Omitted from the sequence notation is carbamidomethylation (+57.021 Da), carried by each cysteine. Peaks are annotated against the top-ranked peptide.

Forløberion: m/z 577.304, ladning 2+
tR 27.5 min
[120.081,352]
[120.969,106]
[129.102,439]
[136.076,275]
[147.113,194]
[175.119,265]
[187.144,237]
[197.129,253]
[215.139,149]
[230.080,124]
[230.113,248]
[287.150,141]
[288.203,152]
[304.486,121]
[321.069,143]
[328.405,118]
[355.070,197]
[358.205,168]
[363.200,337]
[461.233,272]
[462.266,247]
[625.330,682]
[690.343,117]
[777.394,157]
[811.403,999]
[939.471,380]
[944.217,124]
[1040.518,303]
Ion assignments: y(1) +R 175.12 | y(3) +ST 363.20 | y(4) +V 462.27 | y(5) +Y 625.33 | y(6) +W 811.40 | y(7) +Q 939.47 | y(8) +T 1040.52 | b(2) +IT 215.14 | y(7)-H2O++ 461.23 | b(2)-H2O 197.13 | a(2) 187.14 | TQ internal 230.11 | imm. Y 136.08
Interpretation: ITQWYVSTR (prob. 0.99)
Formula: C53H80N14O15 | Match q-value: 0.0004 | Precursor neutral mass: 1152.593 Da | Residues the ladder does not order: S7-T8

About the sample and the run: Sample details: organism: Plasmodium falciparum. Cleavage enzyme: trypsin. Fragmented by HCD.